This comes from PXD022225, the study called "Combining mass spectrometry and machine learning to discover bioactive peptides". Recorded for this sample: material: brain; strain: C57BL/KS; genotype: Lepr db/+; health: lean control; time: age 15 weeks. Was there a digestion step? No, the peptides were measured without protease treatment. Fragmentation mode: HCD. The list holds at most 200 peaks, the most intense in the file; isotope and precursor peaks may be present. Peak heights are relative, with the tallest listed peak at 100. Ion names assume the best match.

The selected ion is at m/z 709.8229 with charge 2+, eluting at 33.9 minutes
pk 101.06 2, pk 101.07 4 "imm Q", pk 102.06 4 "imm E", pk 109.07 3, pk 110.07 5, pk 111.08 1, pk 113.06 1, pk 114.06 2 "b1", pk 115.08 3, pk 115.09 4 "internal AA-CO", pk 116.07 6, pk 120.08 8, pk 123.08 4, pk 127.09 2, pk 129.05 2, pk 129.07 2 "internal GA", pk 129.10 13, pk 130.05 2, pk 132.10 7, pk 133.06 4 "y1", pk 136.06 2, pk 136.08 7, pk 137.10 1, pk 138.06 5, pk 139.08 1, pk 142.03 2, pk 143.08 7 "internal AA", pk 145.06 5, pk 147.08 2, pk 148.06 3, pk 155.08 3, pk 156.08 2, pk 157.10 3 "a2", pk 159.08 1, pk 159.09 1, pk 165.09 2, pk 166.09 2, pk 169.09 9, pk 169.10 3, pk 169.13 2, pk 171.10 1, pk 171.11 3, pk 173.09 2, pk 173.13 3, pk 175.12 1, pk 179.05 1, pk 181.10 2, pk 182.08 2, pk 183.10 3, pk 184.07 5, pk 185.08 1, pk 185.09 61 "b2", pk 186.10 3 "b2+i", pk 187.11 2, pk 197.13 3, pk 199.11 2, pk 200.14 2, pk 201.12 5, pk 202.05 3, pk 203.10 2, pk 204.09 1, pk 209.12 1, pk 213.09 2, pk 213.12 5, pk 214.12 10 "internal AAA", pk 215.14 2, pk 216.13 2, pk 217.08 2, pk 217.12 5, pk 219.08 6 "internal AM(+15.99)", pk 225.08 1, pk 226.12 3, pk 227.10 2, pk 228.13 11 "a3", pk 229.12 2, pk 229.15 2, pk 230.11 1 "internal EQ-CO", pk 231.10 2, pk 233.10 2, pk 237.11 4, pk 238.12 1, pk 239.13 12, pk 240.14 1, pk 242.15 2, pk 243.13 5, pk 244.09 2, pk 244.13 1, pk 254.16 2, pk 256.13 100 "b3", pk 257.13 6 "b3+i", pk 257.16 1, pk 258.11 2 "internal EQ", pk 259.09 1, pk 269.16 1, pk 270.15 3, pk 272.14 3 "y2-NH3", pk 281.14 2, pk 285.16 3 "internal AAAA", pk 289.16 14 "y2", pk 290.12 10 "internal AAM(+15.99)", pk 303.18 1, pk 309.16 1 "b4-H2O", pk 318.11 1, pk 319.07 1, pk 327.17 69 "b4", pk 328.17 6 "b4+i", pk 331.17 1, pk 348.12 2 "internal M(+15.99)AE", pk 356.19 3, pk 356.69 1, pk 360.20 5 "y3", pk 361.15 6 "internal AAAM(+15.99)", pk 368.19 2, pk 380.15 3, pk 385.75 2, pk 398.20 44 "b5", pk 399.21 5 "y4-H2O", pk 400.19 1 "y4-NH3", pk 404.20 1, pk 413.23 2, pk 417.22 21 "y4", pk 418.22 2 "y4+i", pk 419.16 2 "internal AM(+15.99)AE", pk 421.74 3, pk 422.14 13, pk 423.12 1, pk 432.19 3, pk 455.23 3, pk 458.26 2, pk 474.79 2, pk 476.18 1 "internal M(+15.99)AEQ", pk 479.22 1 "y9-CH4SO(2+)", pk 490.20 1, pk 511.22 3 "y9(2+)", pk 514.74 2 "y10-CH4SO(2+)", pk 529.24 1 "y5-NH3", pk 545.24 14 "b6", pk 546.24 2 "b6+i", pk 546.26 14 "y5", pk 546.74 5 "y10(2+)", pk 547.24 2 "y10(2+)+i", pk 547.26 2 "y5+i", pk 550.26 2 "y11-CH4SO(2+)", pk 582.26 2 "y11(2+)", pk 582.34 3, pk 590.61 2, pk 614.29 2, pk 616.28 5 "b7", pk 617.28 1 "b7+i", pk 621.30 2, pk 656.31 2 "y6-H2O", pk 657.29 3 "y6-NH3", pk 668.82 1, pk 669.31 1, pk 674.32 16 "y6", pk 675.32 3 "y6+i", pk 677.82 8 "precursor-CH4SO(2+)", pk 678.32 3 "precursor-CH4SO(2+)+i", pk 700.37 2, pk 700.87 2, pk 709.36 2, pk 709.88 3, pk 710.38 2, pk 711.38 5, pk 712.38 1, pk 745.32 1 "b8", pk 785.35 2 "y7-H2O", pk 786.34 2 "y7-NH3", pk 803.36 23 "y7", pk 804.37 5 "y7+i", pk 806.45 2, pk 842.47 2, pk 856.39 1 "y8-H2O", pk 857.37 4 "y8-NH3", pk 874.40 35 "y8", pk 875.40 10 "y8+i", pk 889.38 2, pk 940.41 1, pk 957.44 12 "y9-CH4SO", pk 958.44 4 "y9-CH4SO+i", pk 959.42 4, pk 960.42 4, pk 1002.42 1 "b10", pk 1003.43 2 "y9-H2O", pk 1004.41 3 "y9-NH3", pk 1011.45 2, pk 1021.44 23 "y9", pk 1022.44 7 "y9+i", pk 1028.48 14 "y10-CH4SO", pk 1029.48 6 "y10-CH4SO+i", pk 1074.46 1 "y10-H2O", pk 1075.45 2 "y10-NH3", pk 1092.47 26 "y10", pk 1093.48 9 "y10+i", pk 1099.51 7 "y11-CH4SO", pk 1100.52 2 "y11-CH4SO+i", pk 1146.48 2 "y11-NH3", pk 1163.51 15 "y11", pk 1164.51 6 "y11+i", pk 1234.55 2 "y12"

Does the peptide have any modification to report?
Yes - acetylation on the N-terminus and oxidation on M6.

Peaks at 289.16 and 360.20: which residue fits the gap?
Subtraction gives 71.04, which matches the residue mass of alanine (A) (71.04).

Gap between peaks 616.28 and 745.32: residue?
Gap of 129.04 observed, consistent with residue mass 129.04 for glutamate (E).

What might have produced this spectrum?
#1 (+42.01)-AAAAAM(+15.99)AEQEGARN (99%)